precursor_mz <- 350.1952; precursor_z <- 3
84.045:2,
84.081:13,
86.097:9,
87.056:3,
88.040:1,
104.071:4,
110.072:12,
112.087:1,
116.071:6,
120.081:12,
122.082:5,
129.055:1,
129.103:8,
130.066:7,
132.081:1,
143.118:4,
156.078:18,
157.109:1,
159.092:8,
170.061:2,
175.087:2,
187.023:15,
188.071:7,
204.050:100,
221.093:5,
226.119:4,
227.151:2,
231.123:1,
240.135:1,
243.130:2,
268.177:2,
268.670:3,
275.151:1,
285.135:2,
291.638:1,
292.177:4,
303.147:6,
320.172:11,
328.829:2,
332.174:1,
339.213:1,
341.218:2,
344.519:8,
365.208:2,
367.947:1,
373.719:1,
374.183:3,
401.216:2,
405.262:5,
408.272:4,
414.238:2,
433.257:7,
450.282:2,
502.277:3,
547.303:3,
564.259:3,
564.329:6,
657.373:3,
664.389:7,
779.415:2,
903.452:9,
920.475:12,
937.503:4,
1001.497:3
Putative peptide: RYLNKAFH (confidence 99%)
Formula: C49H73N15O11
Error: +2.3 ppm
Share of listed intensity explained: 33%
Backbone bonds with an ion: 6 of 7
From protein: Condensin-2 complex subunit D3 (NCAPD3, P42695)
Taxon: Homo sapiens
Order taken from the database: R1-Y2
Annotation:
84.045:2 "none",
84.081:13 "imm(K-NH3)",
86.097:9 "imm(L/I)",
87.056:3 "imm(N)",
88.040:1 "none",
104.071:4 "none",
110.072:12 "imm(H)",
112.087:1 "imm(R-NH3)",
116.071:6 "none",
120.081:12 "imm(F)",
122.082:5 "none",
129.055:1 "none",
129.103:8 "none",
130.066:7 "none",
132.081:1 "none",
143.118:4 "none",
156.078:18 "y1",
157.109:1 "none",
159.092:8 "none",
170.061:2 "none",
175.087:2 "none",
187.023:15 "none",
188.071:7 "none",
204.050:100 "none",
221.093:5 "none",
226.119:4 "none",
227.151:2 "none",
231.123:1 "none",
240.135:1 "none",
243.130:2 "y4-NH3 2+",
268.177:2 "none",
268.670:3 "none",
275.151:1 "none",
285.135:2 "y2-H2O",
291.638:1 "none",
292.177:4 "a2",
303.147:6 "y2",
320.172:11 "b2",
328.829:2 "none",
332.174:1 "none",
339.213:1 "none",
341.218:2 "none",
344.519:8 "precursor-NH3 3+",
365.208:2 "y6 2+",
367.947:1 "none",
373.719:1 "b6 2+",
374.183:3 "y3",
401.216:2 "none",
405.262:5 "a3",
408.272:4 "none",
414.238:2 "none",
433.257:7 "b3",
450.282:2 "none",
502.277:3 "y4",
547.303:3 "b4",
564.259:3 "none",
564.329:6 "none",
657.373:3 "b5-H2O",
664.389:7 "none",
779.415:2 "none",
903.452:9 "none",
920.475:12 "none",
937.503:4 "none",
1001.497:3 "none"

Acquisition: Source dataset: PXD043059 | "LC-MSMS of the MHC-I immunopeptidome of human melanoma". Sample species: Homo sapiens. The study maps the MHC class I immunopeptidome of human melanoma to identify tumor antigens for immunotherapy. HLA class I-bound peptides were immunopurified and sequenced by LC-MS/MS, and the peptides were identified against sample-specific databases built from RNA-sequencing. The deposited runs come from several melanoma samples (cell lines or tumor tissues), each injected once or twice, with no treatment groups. No protease was added before measurement. These spectra were measured on orbitrap.